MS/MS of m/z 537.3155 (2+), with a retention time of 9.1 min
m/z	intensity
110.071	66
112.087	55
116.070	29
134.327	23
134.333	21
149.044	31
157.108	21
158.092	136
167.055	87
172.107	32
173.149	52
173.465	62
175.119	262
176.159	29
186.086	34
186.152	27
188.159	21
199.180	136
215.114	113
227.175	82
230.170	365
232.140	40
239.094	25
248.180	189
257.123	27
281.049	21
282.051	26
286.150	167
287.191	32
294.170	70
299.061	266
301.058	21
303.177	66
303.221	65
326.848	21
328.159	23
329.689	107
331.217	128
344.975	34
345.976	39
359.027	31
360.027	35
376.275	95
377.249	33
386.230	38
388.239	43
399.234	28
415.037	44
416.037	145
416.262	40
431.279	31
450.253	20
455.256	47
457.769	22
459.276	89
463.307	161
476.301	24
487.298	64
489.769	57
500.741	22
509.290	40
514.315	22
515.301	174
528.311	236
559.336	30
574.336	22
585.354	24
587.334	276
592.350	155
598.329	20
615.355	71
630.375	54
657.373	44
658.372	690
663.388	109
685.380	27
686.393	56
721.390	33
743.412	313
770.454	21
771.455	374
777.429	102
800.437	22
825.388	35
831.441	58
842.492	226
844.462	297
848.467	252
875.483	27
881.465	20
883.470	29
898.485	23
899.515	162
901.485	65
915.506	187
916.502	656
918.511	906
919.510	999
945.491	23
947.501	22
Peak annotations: 175.119 (y1 +R), 232.140 (y2 +G), 303.177 (y3 +A), 416.262 (y4 +I), 487.298 (y5 +A), 615.355 (y6 +Q), 686.393 (y7 +A), 743.412 (y8 +G), 331.217 (b1 +(tmt)-T), 388.239 (b2 +G), 459.276 (b3 +A), 587.334 (b4 +Q), 658.372 (b5 +A), 771.455 (b6 +I), 842.492 (b7 +A), 899.515 (b8 +G), 157.108 (y1-H2O), 158.092 (y1-NH3), 215.114 (y2-NH3), 286.150 (y3-NH3), 399.234 (y4-NH3), 598.329 (y6-NH3), 303.221 (a1), 431.279 (a3), 559.336 (a4), 630.375 (a5), 528.311 (precursor-H2O²⁺), 257.123 (int GAQ), 328.159 (int GAQA), 112.087 (immonium R-NH3), 230.170 (tag ion)
Possible identities:
1. (tmt)-TGAQAIAGR (confidence 99%)
Modifications: a TMT 6/10/11-plex tag on the N-terminus
Elemental formula: C42[13C]4H81N14[15N]O14
Monoisotopic mass: 1072.6192 Da
Precursor error: -2.6 ppm
Matched intensity: 39%
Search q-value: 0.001
Measured neutral mass: 1072.616 Da
Termini: one end was not made by the enzyme
Residues the ladder does not order: none

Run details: The sample material stems from Thermochaetoides thermophila. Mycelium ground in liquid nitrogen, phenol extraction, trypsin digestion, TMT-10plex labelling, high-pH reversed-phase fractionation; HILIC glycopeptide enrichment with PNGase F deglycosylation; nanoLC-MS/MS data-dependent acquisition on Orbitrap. The sample: strain: CGMCC 3.17990; material: mycelium; medium: CCM medium; time: 3 days growth; temperature: 30, 50 and 55 °C mixed in one TMT set; fraction: 13. The digesting enzyme was trypsin. Spectra from Q Exactive Plus, fragmentation method HCD.